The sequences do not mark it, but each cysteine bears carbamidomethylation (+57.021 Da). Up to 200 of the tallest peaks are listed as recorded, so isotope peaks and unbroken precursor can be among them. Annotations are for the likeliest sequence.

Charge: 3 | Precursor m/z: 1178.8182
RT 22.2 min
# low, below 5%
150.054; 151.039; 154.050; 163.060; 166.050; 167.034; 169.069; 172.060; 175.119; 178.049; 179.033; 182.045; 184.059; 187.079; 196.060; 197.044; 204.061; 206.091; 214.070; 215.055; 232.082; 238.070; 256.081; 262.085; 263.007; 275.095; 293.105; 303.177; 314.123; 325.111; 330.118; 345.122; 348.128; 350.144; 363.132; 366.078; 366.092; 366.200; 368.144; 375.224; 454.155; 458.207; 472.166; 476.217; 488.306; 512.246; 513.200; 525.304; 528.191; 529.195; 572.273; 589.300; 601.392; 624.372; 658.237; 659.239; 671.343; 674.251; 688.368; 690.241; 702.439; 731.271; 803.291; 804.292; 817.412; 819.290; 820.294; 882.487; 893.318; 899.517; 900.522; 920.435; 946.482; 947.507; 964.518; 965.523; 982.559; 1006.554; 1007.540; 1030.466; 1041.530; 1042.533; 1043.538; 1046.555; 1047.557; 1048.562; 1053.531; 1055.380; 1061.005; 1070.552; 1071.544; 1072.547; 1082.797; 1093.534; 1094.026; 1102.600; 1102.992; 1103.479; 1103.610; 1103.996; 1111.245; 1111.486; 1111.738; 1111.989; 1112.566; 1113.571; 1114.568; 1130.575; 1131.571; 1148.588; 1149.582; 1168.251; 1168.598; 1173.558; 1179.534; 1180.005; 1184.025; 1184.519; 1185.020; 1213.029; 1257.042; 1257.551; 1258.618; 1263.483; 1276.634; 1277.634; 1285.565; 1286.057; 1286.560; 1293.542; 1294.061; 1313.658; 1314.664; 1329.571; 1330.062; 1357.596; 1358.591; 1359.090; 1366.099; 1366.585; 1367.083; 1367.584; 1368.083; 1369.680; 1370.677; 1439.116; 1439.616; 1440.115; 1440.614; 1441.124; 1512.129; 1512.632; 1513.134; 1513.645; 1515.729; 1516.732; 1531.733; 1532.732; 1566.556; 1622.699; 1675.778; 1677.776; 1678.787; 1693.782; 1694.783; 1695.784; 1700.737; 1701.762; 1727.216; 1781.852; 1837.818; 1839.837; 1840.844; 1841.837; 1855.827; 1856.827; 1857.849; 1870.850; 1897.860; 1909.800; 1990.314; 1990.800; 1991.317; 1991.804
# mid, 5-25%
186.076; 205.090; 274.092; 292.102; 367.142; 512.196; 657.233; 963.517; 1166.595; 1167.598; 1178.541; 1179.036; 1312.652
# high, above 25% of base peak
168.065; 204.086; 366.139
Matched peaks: no ion series assigned
Hits: no confident match

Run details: Proteolysis was carried out with trypsin. The method of fragmentation was HCD.